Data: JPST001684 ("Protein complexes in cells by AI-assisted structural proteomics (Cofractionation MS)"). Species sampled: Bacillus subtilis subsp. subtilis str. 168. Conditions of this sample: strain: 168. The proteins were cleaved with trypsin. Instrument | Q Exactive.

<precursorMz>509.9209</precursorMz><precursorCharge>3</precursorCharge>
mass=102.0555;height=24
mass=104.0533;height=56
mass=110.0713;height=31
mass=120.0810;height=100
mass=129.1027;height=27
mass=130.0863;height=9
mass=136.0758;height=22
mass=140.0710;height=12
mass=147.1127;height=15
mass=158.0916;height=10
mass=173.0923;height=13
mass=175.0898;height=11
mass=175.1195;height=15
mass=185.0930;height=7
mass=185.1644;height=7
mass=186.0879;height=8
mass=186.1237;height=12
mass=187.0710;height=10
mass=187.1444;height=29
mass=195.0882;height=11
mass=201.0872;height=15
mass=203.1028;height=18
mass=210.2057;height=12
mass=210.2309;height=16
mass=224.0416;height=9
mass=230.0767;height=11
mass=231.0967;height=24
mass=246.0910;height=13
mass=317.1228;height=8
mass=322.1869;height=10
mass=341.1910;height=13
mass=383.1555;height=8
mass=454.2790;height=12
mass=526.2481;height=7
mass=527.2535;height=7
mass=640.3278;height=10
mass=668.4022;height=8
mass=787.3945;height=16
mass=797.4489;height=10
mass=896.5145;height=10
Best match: MNAEGEVETILGHK (99%)
Mods: none
Monoisotopic mass: 1526.7399 Da
Precursor error: +0.6 ppm
Explained intensity: 35%
Organism: Bacillus subtilis
Observed mass: 1526.741 Da
Matched peaks:
- 102.06: E immonium
- 104.05: M immonium
- 110.07: H immonium
- 129.10: y1-H2O
- 130.09: y1-NH3
- 147.11: y1
- 246.09: b2
- 317.12: b3
- 341.19: y3
- 454.28: y4
- 668.40: y6
- 797.45: y7
- 896.51: y8